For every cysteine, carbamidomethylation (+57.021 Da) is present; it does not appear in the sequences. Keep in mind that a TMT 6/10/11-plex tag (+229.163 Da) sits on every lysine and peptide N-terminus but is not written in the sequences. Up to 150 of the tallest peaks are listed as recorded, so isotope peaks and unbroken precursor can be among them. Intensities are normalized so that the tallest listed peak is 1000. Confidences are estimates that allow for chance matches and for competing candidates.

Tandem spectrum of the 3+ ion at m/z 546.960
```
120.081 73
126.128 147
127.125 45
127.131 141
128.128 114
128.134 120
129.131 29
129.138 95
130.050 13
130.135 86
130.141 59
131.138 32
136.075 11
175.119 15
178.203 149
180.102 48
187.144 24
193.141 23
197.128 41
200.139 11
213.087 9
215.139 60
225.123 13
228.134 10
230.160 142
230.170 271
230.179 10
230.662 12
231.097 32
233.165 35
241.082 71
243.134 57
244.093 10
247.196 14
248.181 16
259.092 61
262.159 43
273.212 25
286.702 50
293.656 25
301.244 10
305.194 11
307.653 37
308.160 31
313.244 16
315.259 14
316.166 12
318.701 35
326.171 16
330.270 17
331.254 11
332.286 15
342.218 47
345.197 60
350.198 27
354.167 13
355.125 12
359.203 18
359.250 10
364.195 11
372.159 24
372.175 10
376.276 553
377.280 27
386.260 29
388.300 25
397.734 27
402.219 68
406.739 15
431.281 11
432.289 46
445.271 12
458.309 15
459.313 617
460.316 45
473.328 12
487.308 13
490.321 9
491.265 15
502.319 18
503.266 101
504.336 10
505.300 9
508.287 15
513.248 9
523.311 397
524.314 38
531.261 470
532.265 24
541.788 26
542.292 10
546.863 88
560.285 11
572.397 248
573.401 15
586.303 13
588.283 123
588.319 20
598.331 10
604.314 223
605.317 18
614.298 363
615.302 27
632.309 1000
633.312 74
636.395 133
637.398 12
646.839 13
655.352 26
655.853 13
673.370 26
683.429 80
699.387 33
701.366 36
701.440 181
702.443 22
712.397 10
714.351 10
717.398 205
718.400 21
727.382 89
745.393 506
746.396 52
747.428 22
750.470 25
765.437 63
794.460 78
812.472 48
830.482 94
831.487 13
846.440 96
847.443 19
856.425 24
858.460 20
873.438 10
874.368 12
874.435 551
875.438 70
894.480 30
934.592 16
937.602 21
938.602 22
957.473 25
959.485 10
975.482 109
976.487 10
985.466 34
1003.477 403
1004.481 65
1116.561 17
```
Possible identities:
  DGETLEELM[Oxidation]K, 99%
Modified residues: oxidation on M9
Theoretical neutral mass: 1637.8588 Da
Backbone bonds with an ion: 9 of 9
Source protein: Plastin-3 (Pls3, Q99K51)
Order not fixed by the main ion series: none
Identified fragments: 376.276 [y1], 523.311 [y2], 262.159 [y2^2], 636.395 [y3], 318.701 [y3^2], 765.437 [y4], 894.480 [y5], 345.197 [b1], 402.219 [b2], 531.261 [b3], 632.309 [b4], 745.393 [b5], 874.435 [b6], 1003.477 [b7], 1116.561 [b8], 359.250 [y1-NH3], 459.313 [y2-CH4SO], 505.300 [y2-H2O], 230.160 [y2-CH4SO^2], 572.397 [y3-CH4SO], 286.702 [y3-CH4SO^2], 701.440 [y4-CH4SO], 747.428 [y4-H2O], 830.482 [y5-CH4SO], 513.248 [b3-H2O], 614.298 [b4-H2O], 727.382 [b5-H2O], 856.425 [b6-H2O], 985.466 [b7-H2O], 503.266 [a3], 604.314 [a4], 717.398 [a5], 846.440 [a6], 975.482 [a7], 187.144 [internal TL-CO], 197.128 [internal TL-H2O], 213.087 [internal ET-H2O], 215.139 [internal TL], 225.123 [internal LE-H2O], 231.097 [internal ET], 241.082 [internal EE-H2O], 243.134 [internal LE], 259.092 [internal EE], 354.167 [internal LEE-H2O], 372.175 [internal LEE], 230.170 [intact tag], 126.128 [tag reporter], 127.125 [tag reporter], 127.131 [tag reporter], 128.128 [tag reporter], 128.134 [tag reporter], 129.131 [tag reporter], 129.138 [tag reporter], 130.135 [tag reporter], 130.141 [tag reporter], 131.138 [tag reporter], 230.662 [y2-CH4SO^2 isotope], 377.280 [y1 isotope], 460.316 [y2-CH4SO isotope], 524.314 [y2 isotope], 532.265 [b3 isotope], 573.401 [y3-CH4SO isotope], 605.317 [a4 isotope], 615.302 [b4-H2O isotope], 633.312 [b4 isotope], 637.398 [y3 isotope], 702.443 [y4-CH4SO isotope], 718.400 [a5 isotope], 746.396 [b5 isotope], 831.487 [y5-CH4SO isotope], 847.443 [a6 isotope], 875.438 [b6 isotope], 976.487 [a7 isotope], 1004.481 [b7 isotope]

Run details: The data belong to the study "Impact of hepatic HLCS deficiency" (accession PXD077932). The analysed material came from Mus musculus. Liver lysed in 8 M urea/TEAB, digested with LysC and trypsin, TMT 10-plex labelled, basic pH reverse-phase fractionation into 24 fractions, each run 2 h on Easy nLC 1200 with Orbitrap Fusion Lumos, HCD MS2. Sample conditions: run type: fraction series; material: liver; genotype: Hlcs floxed; time: 24 h fasted; tmt mix: eGFP-injected control and iCre-injected Hlcs liver knockout; fraction: 22. The protease here was trypsin. Instrument: Orbitrap Fusion Lumos, HCD.